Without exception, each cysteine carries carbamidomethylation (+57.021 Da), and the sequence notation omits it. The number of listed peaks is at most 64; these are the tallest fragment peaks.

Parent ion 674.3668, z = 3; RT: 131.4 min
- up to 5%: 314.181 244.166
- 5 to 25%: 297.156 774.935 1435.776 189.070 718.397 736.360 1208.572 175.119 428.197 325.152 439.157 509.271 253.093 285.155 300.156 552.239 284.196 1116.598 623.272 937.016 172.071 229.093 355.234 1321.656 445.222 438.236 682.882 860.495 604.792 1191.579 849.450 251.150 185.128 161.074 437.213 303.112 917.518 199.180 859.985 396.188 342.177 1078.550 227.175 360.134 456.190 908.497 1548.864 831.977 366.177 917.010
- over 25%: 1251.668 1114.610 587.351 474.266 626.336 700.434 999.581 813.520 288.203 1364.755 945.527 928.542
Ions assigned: 175.119 y1, 288.203 y2, 474.266 y4, 587.351 y5, 700.434 y6, 813.520 y7, 928.542 y8, 999.581 y9, 1114.610 y10, 1251.668 y11, 626.336 y11²⁺, 1364.755 y12, 682.882 y12²⁺, 1435.776 y13, 718.397 y13²⁺, 1548.864 y14, 774.935 y14²⁺, 859.985 y16²⁺, 917.010 y17²⁺, 945.527 y18²⁺, 189.070 b2, 303.112 b3, 360.134 b4, 1208.572 b12, 604.792 b12²⁺, 1321.656 b13, 908.497 y17-NH3²⁺, 937.016 y18-NH3²⁺, 456.190 b5-NH3, 161.074 a2, 172.071 internal GN, 185.128 internal LA, 199.180 internal LL-CO, 227.175 internal LL, 229.093 internal GNG, 251.150 internal IH, 253.093 internal HD, 284.196 internal GLL, 285.155 internal NGL, 300.156 internal ADI, 342.177 internal GNGL, 355.234 internal GLLA, 366.177 internal IHD, 437.213 internal AIHD, 439.157 internal HDAD, 917.518 y17²⁺ isotope
Shortlist:
1. MGNGLLAIHDADILLGELR [99%]
PTMs: none
Calculated mass: 2020.0775 Da
Precursor error: +0.5 ppm
Cleavages seen: 17 of 18
Precursor neutral mass: 2020.079 Da
Residues whose order the peaks leave open: G16-E17

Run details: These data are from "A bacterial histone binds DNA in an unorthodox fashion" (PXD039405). Sample details: organism: Bdellovibrio bacteriovorus; material: cells; extract: whole cell extract; method: Q Exactive, HCD, 120 min gradient. enzyme=trypsin. Fragmentation technique: HCD.